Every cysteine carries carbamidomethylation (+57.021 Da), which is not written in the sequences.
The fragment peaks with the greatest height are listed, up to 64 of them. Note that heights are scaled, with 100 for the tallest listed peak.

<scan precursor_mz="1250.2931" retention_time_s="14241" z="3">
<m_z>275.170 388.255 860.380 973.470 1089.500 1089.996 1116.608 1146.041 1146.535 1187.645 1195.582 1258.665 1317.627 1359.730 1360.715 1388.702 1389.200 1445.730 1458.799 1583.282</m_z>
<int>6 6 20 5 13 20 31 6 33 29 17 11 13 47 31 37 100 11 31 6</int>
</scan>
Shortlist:
1. TLIEQCDIPVFHDDQHGTAIVTAAGMINALEIAGK (confidence 90%)
Mods: only the fixed ones
Formula: C163H262N44O53S2
Monoisotopic mass: 3747.8600 Da
From protein: NADP-dependent malic enzyme (maeB, Q88CU5)
Observed mass: 3747.857 Da
Peak assignments:
275.170,y3
388.255,y4
860.380,b7
973.470,b8
1089.500,b19^2
1089.996,b19^2 M+1
1116.608,y11
1146.041,b20^2
1187.645,y12
1195.582,b21^2
1359.730,y14
1388.702,y27^2
1389.200,y27^2 M+1
1458.799,y15

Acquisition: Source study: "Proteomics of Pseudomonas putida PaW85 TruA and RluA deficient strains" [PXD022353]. In terms of species, the sample is from Pseudomonas putida KT2440. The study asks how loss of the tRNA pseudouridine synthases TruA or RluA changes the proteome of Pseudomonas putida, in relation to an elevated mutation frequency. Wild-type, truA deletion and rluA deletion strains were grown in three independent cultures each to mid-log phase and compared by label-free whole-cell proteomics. Sample conditions: strain: PaW85 (KT2440 isogenic); material: whole cells; genotype: rluA deletion; medium: M9 glucose + casamino acids; time: mid-log phase. Proteins were digested with trypsin. The measurements were made on LTQ Orbitrap XL.